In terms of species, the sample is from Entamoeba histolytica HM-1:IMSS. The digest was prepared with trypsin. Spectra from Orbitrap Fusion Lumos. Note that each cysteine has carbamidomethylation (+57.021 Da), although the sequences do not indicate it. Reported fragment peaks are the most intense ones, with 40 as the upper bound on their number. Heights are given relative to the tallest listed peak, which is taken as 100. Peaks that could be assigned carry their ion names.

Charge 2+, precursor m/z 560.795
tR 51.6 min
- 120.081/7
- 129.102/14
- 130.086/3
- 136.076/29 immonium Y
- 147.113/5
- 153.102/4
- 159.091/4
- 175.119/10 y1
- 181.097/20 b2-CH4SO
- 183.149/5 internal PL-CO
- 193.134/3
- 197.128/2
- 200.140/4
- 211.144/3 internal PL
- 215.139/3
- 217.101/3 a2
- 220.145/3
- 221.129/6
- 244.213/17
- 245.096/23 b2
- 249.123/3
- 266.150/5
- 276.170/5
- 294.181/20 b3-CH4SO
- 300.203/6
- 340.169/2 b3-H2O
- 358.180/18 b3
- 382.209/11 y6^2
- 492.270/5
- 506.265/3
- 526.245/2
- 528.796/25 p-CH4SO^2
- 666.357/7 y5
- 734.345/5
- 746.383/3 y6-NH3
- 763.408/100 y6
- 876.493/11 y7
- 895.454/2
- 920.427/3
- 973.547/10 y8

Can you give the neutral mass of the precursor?
1119.575 Da. Working: subtract the proton mass 1.00728 from the m/z, then multiply by 2.

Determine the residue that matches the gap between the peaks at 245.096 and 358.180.
Subtraction gives 113.084, which matches the residue mass of leucine or isoleucine (L/I) (113.084).

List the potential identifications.
1. M[Oxidation]PLPSQYLR (very high)

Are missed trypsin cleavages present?
It has none.